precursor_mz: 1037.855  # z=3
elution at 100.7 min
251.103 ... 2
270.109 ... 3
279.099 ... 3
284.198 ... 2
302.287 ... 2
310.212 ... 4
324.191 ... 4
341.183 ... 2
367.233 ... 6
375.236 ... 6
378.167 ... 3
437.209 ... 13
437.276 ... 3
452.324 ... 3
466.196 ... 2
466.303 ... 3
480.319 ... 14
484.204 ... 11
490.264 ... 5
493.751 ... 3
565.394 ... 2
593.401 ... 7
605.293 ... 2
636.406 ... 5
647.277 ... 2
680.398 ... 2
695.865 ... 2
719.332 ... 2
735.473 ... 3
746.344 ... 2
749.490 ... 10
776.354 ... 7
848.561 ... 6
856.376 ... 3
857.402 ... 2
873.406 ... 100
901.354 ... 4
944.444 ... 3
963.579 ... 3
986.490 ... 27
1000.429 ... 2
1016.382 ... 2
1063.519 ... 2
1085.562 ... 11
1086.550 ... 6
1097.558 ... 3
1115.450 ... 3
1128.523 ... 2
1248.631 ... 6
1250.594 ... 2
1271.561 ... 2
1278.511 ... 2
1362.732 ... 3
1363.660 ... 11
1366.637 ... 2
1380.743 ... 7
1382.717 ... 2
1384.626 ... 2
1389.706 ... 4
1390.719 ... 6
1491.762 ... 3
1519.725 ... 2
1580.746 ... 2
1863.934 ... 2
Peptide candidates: no reliable match
Measured neutral mass: 3110.543 Da

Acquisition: Enzyme used for proteolysis: trypsin. Fragmentation by HCD; spectra measured on Q Exactive HF-X.